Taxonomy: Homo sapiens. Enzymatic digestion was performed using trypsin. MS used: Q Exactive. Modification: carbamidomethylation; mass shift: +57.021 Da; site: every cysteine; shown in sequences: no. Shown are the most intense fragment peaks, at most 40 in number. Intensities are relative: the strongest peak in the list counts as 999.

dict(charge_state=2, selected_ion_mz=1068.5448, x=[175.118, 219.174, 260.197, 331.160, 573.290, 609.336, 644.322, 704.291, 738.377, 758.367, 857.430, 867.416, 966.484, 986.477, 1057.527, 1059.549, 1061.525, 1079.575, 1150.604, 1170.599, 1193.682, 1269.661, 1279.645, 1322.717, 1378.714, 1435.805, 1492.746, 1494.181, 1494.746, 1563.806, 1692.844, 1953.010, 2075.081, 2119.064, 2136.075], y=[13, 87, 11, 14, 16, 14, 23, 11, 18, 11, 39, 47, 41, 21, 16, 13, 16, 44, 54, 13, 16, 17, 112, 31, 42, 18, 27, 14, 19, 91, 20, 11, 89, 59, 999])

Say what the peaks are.
- 175.118: y1
- 331.160: b3
- 573.290: b5
- 609.336: y5
- 644.322: b6
- 738.377: y6
- 758.367: b7
- 857.430: b8
- 867.416: y7
- 966.484: y8
- 986.477: b9
- 1057.527: b10
- 1059.549: precursor-H2O²⁺
- 1079.575: y9
- 1150.604: y10
- 1170.599: b11
- 1269.661: b12
- 1279.645: y11
- 1378.714: y12
- 1492.746: y13
- 1563.806: y14
- 1692.844: y15
- 2136.075: precursor

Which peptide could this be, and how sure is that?
KSDLEANVEALVEESSFLR
Certainty: high
Alternatives: nothing close

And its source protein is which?
Keratin, type II cuticular Hb5 (KRT85, P78386), residues 239 to 257.

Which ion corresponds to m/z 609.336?
m/z 609.336 is assigned as y5, that is, the last 5 residues (SSFLR), charge 1+.

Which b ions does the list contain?
b3, b5, b6, b7, b8, b9, b10, b11 and b12.